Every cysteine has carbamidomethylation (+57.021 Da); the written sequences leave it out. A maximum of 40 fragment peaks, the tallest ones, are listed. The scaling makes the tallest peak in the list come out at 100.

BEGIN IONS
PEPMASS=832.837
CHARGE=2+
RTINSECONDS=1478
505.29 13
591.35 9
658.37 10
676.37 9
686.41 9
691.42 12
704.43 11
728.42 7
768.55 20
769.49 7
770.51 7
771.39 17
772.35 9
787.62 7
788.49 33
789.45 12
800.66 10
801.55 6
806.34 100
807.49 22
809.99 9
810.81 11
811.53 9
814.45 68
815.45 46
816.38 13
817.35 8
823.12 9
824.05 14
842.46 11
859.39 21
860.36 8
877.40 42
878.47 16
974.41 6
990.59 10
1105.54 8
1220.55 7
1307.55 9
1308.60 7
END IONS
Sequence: GGNESDDLAN[Deamidated]GETGGDR
Confidence: high
Competing matches: none in contention
Modified residues: deamidation on N10
Formula: C62H97N21O33
Theoretical neutral mass: 1663.6558 Da
Cleavages seen: 8 of 16
From protein: Transport and Golgi organization protein 1 homolog (Mia3, Q8BI84)
Species: Mus musculus
Precursor neutral mass: 1663.659 Da
Fragment matches:
- 505.29: y5
- 658.37: b7-NH3
- 691.42: y7
- 770.51: b8-H2O
- 771.39: b8-NH3
- 772.35: b8-NH3 iso1
- 788.49: b8
- 789.45: b8 iso1
- 806.34: y8
- 807.49: y8 iso1
- 824.05: parent-H2O²⁺
- 842.46: b9-NH3
- 859.39: b9
- 877.40: y9
- 878.47: y9 iso1
- 974.41: b10
- 990.59: y10
- 1105.54: y11
- 1220.55: y12
- 1307.55: y13
- 1308.60: y13 iso1

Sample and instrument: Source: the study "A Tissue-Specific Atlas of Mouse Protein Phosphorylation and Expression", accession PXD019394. Organism: Mus musculus. Sample details: run type: fraction series; material: brain; extract: whole proteome, in-gel tryptic digest; fraction: 2. Digest: trypsin. Data were collected with CID fragmentation on LTQ Orbitrap. Low-resolution MS/MS; allow 0.5 m/z on fragment masses.